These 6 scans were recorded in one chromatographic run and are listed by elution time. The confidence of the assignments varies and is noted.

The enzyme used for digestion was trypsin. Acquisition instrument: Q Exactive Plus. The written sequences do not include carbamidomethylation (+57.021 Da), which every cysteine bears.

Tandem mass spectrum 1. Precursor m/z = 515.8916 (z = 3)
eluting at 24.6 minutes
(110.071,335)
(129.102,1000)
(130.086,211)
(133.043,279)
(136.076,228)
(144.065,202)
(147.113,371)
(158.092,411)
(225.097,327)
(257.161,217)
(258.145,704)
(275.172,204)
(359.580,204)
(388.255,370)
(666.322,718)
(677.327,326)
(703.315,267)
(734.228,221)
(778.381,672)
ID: NASHNEDTCEIQK, 90%
From protein: GPI-anchored micronemal antigen, putative (PBANKA_0701900, A0A509AJI2)
Peak labels:
(110.071,335) H immonium
(129.102,1000) y(1)-H2O
(130.086,211) y(1)-NH3
(133.043,279) C(cam) immonium
(136.076,228) ?
(144.065,202) ?
(147.113,371) y(1)
(158.092,411) a(2)
(225.097,327) internal SH
(257.161,217) y(2)-H2O
(258.145,704) y(2)-NH3
(275.172,204) y(2)
(359.580,204) ?
(388.255,370) y(3)
(666.322,718) ?
(677.327,326) y(5)
(703.315,267) ?
(734.228,221) ?
(778.381,672) y(6)

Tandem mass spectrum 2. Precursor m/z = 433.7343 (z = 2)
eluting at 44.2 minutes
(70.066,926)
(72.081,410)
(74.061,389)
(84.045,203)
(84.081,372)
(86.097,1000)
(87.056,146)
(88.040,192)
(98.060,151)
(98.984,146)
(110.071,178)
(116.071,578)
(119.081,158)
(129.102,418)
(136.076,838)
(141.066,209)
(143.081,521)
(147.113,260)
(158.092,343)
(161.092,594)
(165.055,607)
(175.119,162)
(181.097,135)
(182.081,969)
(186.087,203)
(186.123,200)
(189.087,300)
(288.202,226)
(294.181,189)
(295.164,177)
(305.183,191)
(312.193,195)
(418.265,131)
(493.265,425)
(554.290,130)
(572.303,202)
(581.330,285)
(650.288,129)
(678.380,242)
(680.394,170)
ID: no peptide assigned

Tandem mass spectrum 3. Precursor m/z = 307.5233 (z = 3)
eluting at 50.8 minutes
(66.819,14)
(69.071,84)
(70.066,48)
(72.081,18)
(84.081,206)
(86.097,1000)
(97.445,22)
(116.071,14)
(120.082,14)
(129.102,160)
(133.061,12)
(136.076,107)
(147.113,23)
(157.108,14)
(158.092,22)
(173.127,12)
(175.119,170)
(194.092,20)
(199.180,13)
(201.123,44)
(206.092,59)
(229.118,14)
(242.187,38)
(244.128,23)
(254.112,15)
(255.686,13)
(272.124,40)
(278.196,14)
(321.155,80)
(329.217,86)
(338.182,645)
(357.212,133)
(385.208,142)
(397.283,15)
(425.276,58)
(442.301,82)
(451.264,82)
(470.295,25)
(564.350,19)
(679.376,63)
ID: IKDIIYR, 85%; else something unlisted, 15%
Peak labels:
(66.819,14) ?
(69.071,84) ?
(70.066,48) ?
(72.081,18) ?
(84.081,206) K-NH3 immonium
(86.097,1000) L/I immonium
(97.445,22) ?
(116.071,14) ?
(120.082,14) ?
(129.102,160) ?
(133.061,12) ?
(136.076,107) Y immonium
(147.113,23) ?
(157.108,14) y(1)-H2O
(158.092,22) y(1)-NH3
(173.127,12) ?
(175.119,170) y(1)
(194.092,20) ?
(199.180,13) ?
(201.123,44) internal DI-CO
(206.092,59) ?
(229.118,14) internal DI
(242.187,38) b(2)
(244.128,23) internal KD
(254.112,15) ?
(255.686,13) ?
(272.124,40) ?
(278.196,14) ?
(321.155,80) y(2)-NH3
(329.217,86) a(3)
(338.182,645) y(2)
(357.212,133) b(3)
(385.208,142) ?
(397.283,15) ?
(425.276,58) ?
(442.301,82) a(4)
(451.264,82) y(3)
(470.295,25) b(4)
(564.350,19) y(4)
(679.376,63) y(5)

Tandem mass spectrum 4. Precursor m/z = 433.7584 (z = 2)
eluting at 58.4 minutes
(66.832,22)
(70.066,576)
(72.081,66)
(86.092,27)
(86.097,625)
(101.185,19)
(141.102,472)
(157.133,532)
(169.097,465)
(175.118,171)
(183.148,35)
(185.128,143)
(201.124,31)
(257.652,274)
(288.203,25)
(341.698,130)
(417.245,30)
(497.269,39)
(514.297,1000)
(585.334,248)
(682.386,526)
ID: ALPAPIER, 85%; else something unlisted, 15%
Peak labels:
(66.832,22) ?
(70.066,576) P immonium
(72.081,66) ?
(86.092,27) ?
(86.097,625) L/I immonium
(101.185,19) ?
(141.102,472) internal PA-CO
(157.133,532) a(2)
(169.097,465) internal PA
(175.118,171) y(1)
(183.148,35) ?
(185.128,143) b(2)
(201.124,31) ?
(257.652,274) y(4)^2
(288.203,25) ?
(341.698,130) y(6)^2
(417.245,30) y(3)
(497.269,39) y(4)-NH3
(514.297,1000) y(4)
(585.334,248) y(5)
(682.386,526) y(6)

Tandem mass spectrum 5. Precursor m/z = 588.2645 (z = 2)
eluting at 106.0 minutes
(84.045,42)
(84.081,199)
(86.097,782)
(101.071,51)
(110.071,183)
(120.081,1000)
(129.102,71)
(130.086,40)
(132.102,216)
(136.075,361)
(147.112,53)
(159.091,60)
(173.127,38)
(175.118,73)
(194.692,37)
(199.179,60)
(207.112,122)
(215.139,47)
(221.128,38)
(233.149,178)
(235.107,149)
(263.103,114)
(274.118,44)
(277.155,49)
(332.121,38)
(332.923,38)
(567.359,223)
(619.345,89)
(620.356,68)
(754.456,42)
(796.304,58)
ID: unidentified

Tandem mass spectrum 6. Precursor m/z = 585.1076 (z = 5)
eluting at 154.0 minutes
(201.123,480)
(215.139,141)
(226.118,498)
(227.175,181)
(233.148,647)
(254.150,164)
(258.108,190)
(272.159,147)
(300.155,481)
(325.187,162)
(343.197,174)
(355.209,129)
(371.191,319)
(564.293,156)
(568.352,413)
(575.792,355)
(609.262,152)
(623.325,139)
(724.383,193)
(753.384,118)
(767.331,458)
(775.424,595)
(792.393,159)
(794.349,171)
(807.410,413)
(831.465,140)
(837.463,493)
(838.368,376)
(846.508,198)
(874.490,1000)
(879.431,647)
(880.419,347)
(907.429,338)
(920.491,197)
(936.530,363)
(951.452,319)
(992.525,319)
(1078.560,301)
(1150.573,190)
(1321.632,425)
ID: none found